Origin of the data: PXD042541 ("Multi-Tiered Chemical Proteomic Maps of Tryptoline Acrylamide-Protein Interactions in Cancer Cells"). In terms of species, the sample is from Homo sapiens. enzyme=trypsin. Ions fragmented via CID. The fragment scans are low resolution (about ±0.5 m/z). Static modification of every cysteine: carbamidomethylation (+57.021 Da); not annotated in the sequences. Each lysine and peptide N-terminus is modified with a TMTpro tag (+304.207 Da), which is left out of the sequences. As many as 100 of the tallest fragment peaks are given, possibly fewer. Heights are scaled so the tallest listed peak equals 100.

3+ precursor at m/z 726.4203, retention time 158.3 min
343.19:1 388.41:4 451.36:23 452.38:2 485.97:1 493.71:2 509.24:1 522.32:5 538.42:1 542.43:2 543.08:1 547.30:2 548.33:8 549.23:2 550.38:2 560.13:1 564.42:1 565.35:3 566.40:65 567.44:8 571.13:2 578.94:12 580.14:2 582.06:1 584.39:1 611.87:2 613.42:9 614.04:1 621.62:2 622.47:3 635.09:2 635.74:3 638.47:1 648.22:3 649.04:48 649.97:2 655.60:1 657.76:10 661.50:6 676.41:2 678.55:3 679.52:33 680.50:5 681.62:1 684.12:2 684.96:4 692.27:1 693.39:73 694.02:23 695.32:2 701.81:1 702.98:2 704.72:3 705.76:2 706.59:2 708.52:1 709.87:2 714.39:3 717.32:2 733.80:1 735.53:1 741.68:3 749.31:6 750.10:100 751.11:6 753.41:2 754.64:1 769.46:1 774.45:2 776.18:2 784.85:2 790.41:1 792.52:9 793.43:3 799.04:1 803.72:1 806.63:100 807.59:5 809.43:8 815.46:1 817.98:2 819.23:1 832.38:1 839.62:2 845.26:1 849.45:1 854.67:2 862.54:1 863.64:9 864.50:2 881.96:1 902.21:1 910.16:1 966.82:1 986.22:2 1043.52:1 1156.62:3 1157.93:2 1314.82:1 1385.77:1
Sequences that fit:
* ELEYFGLSAAILDK | 99%
Molecular formula: C89[13C]14H163N17[15N]4O29; Mass error: +5.2 ppm; Intensity explained: 75%; Bond coverage: 9 of 13; Protein: General transcription factor 3C polypeptide 3 (GTF3C3, Q9Y5Q9); Location: 667-680; Taxon: Homo sapiens; Measured neutral mass: 2176.239 Da; Order taken from the database: E1-L2, E3-Y4, F5-L7
Assigned peaks: 750.10 [b11++], 806.63 [b12++], 693.39 [b10++], 566.40 [y2], 649.04 [b9-H2O++], 679.52 [y3], 451.36 [y1], 578.94 [b7++], 657.76 [b9++], 613.42 [b8-H2O++], 792.52 [y4], 863.64 [y5], 567.44 [y2 M+1], 548.33 [y2-H2O], 680.50 [y3 M+1], 622.47 [b8++], 1156.62 [b7], 793.43 [y4 M+1], 864.50 [y5 M+1], 452.38 [y1 M+1], 547.30 [b2], 839.62 [b4], 549.23 [y2-H2O M+1]